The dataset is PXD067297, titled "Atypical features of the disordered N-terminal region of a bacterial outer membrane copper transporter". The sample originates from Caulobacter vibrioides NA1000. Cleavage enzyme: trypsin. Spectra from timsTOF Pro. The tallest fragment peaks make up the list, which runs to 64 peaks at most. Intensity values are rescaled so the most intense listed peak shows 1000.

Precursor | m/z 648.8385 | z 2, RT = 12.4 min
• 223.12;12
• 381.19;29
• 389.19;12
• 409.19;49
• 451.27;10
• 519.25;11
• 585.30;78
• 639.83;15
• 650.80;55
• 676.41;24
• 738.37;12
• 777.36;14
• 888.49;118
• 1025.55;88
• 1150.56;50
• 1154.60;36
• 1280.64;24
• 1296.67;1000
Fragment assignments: {"381.19": "a4", "389.19": "b7 2+", "409.19": "b4", "519.25": "b9 2+", "639.83": "precursor-H2O 2+", "676.41": "y5", "777.36": "b7", "888.49": "y7", "1025.55": "y8", "1150.56": "b10", "1154.60": "y9", "1296.67": "precursor"}
Leading candidate: AAEHPDRPYLK
How sure: secure
Matched intensity: 88%
Organism: Caulobacter vibrioides
Order taken from the database: P5-D6, P8-Y9